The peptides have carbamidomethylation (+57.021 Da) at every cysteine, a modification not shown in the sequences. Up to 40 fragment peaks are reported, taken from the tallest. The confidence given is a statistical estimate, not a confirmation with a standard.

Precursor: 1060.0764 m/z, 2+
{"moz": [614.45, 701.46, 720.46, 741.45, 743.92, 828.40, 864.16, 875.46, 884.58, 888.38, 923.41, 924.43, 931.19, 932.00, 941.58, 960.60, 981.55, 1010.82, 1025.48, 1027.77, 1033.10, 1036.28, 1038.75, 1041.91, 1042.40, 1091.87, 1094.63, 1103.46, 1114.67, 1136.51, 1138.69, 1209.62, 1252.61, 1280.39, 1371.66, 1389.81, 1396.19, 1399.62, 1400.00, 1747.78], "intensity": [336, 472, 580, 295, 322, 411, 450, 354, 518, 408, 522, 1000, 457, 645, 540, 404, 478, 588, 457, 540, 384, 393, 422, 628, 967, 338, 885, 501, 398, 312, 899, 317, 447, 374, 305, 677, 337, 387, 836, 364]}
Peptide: QIIAGEGAGALLTGFGPTLLGY
Match probability: 60%
Neutral mass: 2118.138 Da
Fragment ions: 720.46 y7 | 924.43 y9 +GF | 1025.48 y10 +T | 1138.69 y11 +L | 981.55 b11 | 1094.63 b12 +L | 1252.61 b14 +TG | 1399.62 b15 +F

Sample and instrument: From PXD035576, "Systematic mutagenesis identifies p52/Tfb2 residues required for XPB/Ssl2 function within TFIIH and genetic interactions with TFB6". Organism(s): Saccharomyces cerevisiae. enzyme=trypsin. What were the spectra measured on? Orbitrap Eclipse. The fragment scans are low resolution (about ±0.5 m/z).